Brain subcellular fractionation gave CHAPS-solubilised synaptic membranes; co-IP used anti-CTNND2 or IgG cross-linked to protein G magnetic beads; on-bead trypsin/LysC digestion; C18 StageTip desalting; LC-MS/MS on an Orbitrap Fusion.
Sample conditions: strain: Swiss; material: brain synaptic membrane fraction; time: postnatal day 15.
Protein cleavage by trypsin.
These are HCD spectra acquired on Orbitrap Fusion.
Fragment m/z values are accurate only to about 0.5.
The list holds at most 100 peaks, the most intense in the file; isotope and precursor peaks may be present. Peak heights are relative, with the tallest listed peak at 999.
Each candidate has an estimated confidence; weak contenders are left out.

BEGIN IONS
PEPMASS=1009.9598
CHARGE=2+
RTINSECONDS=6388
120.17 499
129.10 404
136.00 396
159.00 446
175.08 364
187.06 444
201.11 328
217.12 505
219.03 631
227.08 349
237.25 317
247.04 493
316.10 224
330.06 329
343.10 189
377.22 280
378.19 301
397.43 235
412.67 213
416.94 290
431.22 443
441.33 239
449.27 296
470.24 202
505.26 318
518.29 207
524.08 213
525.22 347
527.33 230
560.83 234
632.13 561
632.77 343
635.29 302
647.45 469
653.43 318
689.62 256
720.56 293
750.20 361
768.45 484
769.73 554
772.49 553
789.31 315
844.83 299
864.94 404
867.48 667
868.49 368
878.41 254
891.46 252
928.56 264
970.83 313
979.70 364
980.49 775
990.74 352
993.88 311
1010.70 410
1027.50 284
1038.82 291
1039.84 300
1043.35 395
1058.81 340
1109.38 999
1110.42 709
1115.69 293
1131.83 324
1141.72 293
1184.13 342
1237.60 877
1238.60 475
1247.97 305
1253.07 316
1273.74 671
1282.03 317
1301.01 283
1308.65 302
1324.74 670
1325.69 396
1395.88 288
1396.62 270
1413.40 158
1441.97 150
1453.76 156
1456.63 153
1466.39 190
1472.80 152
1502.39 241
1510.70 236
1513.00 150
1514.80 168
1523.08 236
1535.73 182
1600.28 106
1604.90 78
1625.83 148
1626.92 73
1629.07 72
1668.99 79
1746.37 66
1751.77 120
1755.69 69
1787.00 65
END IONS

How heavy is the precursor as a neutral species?
Result 2017.905 Da; calc: (m/z − 1.00728) × 2.

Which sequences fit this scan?
VFFDDASQEIVDEFAMR (near certain, 99%)

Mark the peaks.
y9	1109.38
y10	1237.60
y8	980.49
y9+i	1110.42
y11	1324.74
y7	867.48
a2	219.03
Imm-F	120.17
b2	247.04
y6	768.45
y10+i	1238.60
y11+i	1325.69
y7+i	868.49
y1	175.08
y5	653.43
y12	1395.88
y3	377.22
y13	1510.70
y4	524.08
y14	1625.83
y14+i	1626.92
y15-NH3	1755.69

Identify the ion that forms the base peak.
m/z 1109.38 is assigned as y9, that is, the last 9 residues (EIVDEFAMR), charge 1+.